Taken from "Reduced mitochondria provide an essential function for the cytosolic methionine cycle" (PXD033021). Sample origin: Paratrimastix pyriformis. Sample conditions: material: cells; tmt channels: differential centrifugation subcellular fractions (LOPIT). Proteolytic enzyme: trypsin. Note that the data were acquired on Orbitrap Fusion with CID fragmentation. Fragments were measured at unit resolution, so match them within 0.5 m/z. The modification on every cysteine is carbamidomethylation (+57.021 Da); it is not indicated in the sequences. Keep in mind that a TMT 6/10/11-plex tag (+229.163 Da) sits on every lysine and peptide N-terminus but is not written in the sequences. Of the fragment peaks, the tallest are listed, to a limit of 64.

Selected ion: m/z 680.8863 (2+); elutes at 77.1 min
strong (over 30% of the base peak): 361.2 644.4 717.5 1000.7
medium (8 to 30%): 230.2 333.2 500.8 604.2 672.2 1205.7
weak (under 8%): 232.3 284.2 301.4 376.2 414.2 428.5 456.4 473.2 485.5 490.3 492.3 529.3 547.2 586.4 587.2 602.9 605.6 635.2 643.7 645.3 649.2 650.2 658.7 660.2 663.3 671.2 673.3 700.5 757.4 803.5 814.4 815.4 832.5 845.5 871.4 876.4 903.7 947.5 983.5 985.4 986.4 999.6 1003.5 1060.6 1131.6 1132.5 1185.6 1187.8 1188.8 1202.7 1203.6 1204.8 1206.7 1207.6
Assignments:
376.2	y1 +K
490.3	y2 +N
604.2	y3 +N
717.5	y4 +L
832.5	y5 +D
1000.7	y7 +PA
500.8	y7 2+
361.2	b1 +M
529.3	b3 +PA
644.4	b4 +D
757.4	b5 +L
871.4	b6 +N
985.4	b7 +N
473.2	y2-NH3
983.5	y7-NH3
333.2	a1
672.2	p-H2O 2+
645.3	b4 iso1
986.4	b7 iso1
Candidate: MPADLNNK (99%)
Modified residues: only the fixed ones
Monoisotopic mass: 1359.7586 Da
Share of listed intensity explained: 71%
Backbone bonds with an ion: 6 of 7
Protein: NAD(+) synthase (glutamine-hydrolyzing) (PAPYR_5940, A0ABQ8UGK2)
Species: Paratrimastix pyriformis
Stretches of unproven order: P2-A3